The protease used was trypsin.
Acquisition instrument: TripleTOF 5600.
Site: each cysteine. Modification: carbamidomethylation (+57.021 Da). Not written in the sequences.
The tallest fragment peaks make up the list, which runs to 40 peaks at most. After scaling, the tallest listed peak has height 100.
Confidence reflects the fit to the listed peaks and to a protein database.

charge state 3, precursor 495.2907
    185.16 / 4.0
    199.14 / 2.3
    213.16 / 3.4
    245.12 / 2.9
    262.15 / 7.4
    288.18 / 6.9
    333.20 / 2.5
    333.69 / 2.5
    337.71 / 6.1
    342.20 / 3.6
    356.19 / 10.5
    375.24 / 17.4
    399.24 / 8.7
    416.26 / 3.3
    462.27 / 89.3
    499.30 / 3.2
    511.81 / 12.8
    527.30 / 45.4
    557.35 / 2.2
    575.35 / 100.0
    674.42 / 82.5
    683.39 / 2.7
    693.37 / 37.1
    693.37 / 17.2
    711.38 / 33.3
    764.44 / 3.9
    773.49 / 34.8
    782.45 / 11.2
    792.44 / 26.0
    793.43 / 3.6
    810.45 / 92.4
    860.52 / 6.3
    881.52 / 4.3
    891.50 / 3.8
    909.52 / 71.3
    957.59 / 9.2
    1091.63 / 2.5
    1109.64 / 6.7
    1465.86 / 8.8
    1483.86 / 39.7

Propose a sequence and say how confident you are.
{"RLEQPSVVISLSR": "99%"}

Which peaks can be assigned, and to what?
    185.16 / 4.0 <internal-VI-CO>
    199.14 / 2.3 <internal-VV>
    213.16 / 3.4 <internal-VI>
    245.12 / 2.9 <y2-NH3+>
    262.15 / 7.4 <y2+>
    288.18 / 6.9 <y5++>
    333.20 / 2.5 <?>
    333.69 / 2.5 <?>
    337.71 / 6.1 <y6++>
    342.20 / 3.6 <?>
    356.19 / 10.5 <b6++>
    375.24 / 17.4 <y3+>
    399.24 / 8.7 <b3+>
    416.26 / 3.3 <?>
    462.27 / 89.3 <y4+>
    499.30 / 3.2 <a4+>
    511.81 / 12.8 <b9++>
    527.30 / 45.4 <b4+>
    557.35 / 2.2 <y5-H2O+>
    575.35 / 100.0 <y5+>
    674.42 / 82.5 <y6+>
    683.39 / 2.7 <a6+>
    693.37 / 37.1 <b6-H2O+>
    693.37 / 17.2 <?>
    711.38 / 33.3 <b6+>
    764.44 / 3.9 <?>
    773.49 / 34.8 <y7+>
    782.45 / 11.2 <a7+>
    792.44 / 26.0 <b7-H2O+>
    793.43 / 3.6 <b7-NH3+>
    810.45 / 92.4 <b7+>
    860.52 / 6.3 <y8+>
    881.52 / 4.3 <a8+>
    891.50 / 3.8 <b8-H2O+>
    909.52 / 71.3 <b8+>
    957.59 / 9.2 <y9+>
    1091.63 / 2.5 <b10-H2O+>
    1109.64 / 6.7 <b10+>
    1465.86 / 8.8 <?>
    1483.86 / 39.7 <parent+>

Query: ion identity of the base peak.
m/z 575.35 is identified as y5+, representing the last 5 residues (ISLSR), charge 1+.

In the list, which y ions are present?
y2, y3, y4, y5, y6, y7, y8 and y9.